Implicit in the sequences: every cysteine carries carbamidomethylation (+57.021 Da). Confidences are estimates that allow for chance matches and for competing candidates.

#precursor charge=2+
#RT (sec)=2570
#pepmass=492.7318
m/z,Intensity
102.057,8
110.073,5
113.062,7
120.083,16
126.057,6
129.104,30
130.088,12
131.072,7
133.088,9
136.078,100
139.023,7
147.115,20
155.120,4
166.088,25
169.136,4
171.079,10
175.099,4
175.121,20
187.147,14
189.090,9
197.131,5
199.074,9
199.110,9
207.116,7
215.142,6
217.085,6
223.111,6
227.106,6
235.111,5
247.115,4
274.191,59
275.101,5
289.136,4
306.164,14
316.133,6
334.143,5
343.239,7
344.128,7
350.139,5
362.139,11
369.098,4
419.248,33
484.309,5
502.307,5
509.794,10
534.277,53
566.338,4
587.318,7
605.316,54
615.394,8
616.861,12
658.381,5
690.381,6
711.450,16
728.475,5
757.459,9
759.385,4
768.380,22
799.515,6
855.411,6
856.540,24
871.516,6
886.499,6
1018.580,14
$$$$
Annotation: y1 = 175.121 | y2 = 306.164 | y3 = 419.248 | y4 = 534.277 | y5 = 605.316 | y6 = 768.380 | y7 = 855.411 | b2 = 217.085 | y2-NH3 = 289.136 | b2-H2O = 199.074 | b3-H2O = 362.139 | a1 = 102.057 | a2 = 189.090 | internal YA-CO = 207.116 | internal YA = 235.111 | internal YAD = 350.139 | Imm-Y = 136.078
Rank 1: ESYADLMR (0.99)
Modifications: none
Molecular formula: C41H65N11O15S
Theoretical neutral mass: 983.4382 Da
Cleavages seen: 7 of 7
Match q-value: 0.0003
Protein: Diaminopimelate decarboxylase (lysA, A0AAW9KA19)
Location: 424-431

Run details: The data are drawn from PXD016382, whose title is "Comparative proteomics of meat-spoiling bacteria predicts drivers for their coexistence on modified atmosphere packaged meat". Recorded for this sample: material: bacterial cells; medium: meat simulation medium; time: exponential growth phase. Digestion was done with trypsin. MS/MS on Q Exactive HF-X, fragmentation by HCD.